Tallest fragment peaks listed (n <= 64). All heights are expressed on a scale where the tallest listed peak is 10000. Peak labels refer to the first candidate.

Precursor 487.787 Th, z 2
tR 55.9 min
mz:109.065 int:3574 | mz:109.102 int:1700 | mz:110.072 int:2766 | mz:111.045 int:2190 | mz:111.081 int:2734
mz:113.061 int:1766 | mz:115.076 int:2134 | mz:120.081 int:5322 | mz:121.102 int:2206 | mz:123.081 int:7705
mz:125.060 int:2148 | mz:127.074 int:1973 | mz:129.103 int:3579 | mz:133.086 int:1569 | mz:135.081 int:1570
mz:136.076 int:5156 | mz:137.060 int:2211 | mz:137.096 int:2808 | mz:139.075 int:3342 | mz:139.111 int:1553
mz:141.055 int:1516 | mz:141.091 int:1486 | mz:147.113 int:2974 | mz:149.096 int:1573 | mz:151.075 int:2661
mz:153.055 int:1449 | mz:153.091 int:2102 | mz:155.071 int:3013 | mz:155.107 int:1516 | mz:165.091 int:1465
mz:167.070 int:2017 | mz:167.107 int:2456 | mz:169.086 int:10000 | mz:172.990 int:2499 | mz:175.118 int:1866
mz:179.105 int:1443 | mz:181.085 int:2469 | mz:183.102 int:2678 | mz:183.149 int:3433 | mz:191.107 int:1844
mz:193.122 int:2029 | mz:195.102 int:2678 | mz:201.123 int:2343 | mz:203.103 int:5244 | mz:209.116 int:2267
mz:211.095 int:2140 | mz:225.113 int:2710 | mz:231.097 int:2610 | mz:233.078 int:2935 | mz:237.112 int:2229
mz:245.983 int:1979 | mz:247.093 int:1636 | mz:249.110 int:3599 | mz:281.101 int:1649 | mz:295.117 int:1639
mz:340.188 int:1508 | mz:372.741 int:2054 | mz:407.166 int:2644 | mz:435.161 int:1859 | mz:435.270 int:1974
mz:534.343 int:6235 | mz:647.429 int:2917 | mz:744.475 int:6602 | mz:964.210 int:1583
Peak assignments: {"F immonium": 120.081, "y1+": 175.118, "a2+": 203.103, "b2+": 231.097, "internal-EPL": 340.188, "y6++": 372.741, "y3+": 435.270, "y4+": 534.343, "y5+": 647.429, "y6+": 744.475}
First choice: TEPLVLFR
Match confidence: secure
Modifications: none
Share of listed intensity explained: 21%
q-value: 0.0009
Protein: Nucleolar protein 11 (Nol11, Q8BJW5)
Order not shown by the fragments: T1-E2, L6-F7

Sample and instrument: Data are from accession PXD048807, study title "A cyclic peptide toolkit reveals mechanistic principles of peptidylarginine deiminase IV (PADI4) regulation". This one is from Mus musculus. The sample: strain: E14 mouse embryonic stem cells; material: cell lysate; genotype: stable expression of human PADI4; extract: cyclic peptide pull-down. Enzyme: trypsin. Note that the data were acquired on Q Exactive with HCD fragmentation.